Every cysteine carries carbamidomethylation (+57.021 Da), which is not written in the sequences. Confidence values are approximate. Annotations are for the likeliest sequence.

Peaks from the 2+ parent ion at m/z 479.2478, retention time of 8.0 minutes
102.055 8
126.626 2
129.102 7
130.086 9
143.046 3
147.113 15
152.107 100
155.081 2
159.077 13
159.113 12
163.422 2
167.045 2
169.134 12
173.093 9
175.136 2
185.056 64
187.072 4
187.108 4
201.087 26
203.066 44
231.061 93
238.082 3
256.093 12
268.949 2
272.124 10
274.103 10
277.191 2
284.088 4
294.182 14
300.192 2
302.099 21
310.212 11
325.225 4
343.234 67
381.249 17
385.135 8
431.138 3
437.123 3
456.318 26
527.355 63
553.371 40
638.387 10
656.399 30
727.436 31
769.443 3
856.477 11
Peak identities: y1 = 147.113; y2 = 343.234; y3 = 456.318; y4 = 527.355; y5 = 656.399; y6 = 727.436; b2 = 231.061; b3 = 302.099; b4 = 431.138; y1-H2O = 129.102; y1-NH3 = 130.086; y2-H2O = 325.225; y5-H2O = 638.387; b3-H2O = 284.088; a2 = 203.066; a3 = 274.103; internal DA-CO = 159.077; internal AE-CO = 173.093; internal DA = 187.072; internal AE = 201.087; internal AEA = 272.124; internal LK(cr) = 310.212; internal ALK(cr) = 381.249; imm(E) = 102.055
Proposed peptide: DDAEALK(cr)K (0.99)
Modifications: crotonylation on K7
Mass error: -0.4 ppm
Share of listed intensity explained: 64%
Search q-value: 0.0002
Protein: Large ribosomal subunit protein bL12 (rplL, P0A7K4)
Position in protein: 102-109
Taxon: Escherichia coli

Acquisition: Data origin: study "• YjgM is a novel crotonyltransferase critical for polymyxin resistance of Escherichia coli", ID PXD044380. The sample derives from Escherichia coli. Sample conditions: material: whole-cell protein; genotype: wild type; extract: crotonyl-lysine peptide enrichment. Protein cleavage by trypsin. Mass spectrometer Q Exactive, fragmentation HCD.